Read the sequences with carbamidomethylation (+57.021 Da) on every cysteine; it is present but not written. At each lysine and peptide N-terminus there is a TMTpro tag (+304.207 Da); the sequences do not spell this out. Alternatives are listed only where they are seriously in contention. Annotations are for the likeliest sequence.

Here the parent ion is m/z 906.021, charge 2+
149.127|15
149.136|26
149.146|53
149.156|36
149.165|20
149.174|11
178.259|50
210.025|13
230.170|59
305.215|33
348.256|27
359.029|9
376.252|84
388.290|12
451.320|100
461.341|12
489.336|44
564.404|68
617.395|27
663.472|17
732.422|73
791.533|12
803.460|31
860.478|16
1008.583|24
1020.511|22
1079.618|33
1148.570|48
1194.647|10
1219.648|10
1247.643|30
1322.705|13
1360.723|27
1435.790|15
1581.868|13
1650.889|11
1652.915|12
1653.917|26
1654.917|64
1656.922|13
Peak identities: y1+ 451.32 | y2+ 564.40 | y3+ 663.47 | y4+ 791.53 | y6+ 1008.58 | y7+ 1079.62 | y8+ 1194.65 | y9+ 1322.71 | y10+ 1435.79 | b1+ 376.25 | b2+ 489.34 | b3+ 617.40 | b4+ 732.42 | b5+ 803.46 | b6+ 860.48 | b7+ 1020.51 | b8+ 1148.57 | b9+ 1247.64 | b10+ 1360.72 | a1+ 348.26 | a2+ 461.34 | a9+ 1219.65 | tag ion 305.22
ID: AIQDAGCQVLK 99%
PTMs: only the fixed ones; Monoisotopic mass: 1810.0268 Da; Intensity explained: 64%; Backbone bonds with an ion: 10 of 10; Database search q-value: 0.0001; Protein match: Indolethylamine N-methyltransferase (Inmt, P40936); Species: Mus musculus; Measured neutral mass: 1810.027 Da

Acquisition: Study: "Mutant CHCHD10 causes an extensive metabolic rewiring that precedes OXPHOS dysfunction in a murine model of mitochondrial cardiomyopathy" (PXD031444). The sample under study is from Mus musculus. Conditions of this sample: material: heart. Enzyme: trypsin. These are HCD spectra acquired on Orbitrap Fusion Lumos.